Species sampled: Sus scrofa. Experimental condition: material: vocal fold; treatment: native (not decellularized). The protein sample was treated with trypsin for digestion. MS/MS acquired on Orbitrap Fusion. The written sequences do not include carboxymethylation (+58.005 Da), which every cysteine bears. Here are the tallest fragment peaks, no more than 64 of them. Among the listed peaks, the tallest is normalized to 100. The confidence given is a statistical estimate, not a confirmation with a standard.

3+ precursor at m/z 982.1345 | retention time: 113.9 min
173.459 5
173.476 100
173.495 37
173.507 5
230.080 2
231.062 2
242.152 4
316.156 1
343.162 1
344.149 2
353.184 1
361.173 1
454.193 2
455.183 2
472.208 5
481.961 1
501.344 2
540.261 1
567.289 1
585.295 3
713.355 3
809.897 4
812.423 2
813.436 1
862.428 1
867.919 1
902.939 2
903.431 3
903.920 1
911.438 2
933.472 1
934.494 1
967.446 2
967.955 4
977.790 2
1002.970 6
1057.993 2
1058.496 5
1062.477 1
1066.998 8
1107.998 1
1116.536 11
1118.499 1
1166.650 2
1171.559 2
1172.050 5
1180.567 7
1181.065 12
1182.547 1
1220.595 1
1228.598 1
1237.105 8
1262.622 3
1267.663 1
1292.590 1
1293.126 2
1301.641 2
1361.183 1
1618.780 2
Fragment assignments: 1181.065 = y21^2+ 13C, 1116.536 = y20^2+, 1237.105 = y22^2+, 1066.998 = y19^2+, 1180.567 = y21^2+, 1002.970 = y18^2+, 472.208 = b4, 1058.496 = y19-NH3^2+, 1172.050 = y21-NH3^2+, 242.152 = internal GLA, 967.955 = y17^2+ 13C, 809.897 = y14^2+, 585.295 = b5, 1262.622 = y10, 713.355 = b6, 967.446 = y17^2+, 812.423 = b7, 1618.780 = y14, 1057.993 = y19-H2O^2+, 344.149 = b3, 902.939 = y16^2+, 455.183 = b4-NH3, 1171.559 = y21-H2O^2+, 454.193 = b4-H2O, 231.062 = b2, 501.344 = y4, 1228.598 = y22-NH3^2+, 316.156 = a3, 567.289 = b5-H2O
Proposed sequence: N(deam)DLQLQVQAEADGLADAEERCDQLIK, likely / NDLQ(deam)LQVQAEADGLADAEERCDQLIK, long shot
The doubt is over which residue is modified.